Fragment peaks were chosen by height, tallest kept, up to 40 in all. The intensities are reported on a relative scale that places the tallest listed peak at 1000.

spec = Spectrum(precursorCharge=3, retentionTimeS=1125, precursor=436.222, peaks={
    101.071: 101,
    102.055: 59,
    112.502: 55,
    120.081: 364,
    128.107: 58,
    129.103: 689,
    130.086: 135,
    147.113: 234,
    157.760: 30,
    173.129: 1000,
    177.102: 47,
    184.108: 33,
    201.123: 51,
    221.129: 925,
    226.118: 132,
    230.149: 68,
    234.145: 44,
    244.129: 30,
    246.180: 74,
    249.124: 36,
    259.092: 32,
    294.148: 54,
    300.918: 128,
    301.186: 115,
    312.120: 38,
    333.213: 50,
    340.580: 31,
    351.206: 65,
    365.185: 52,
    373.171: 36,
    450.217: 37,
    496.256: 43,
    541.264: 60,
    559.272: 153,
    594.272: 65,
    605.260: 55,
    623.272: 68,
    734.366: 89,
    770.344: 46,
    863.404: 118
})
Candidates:
1. SIDKEGNETSVK (confidence 99%)
Chemical formula: C53H91N15O23; Explained intensity: 47%; Cleavages seen: 7 of 11; Neutral mass: 1305.644 Da; Order not shown by the fragments: S1-I2, G6-T9
Identified fragments:
102.055 immonium E
129.103 y1-H2O
130.086 y1-NH3
147.113 y1
173.129 a2
201.123 b2
246.180 y2
333.213 y3
373.171 int DKE
496.256 y9^2
734.366 y7
863.404 y8

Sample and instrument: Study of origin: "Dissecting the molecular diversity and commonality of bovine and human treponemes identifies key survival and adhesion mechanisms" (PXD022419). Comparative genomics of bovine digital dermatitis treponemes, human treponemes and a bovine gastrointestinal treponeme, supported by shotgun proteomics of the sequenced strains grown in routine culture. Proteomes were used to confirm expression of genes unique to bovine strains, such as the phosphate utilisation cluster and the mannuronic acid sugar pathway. Recorded for this sample: organism: Treponema pedis; material: cell pellet. Cleavage enzyme: trypsin. Recorded on Q Exactive.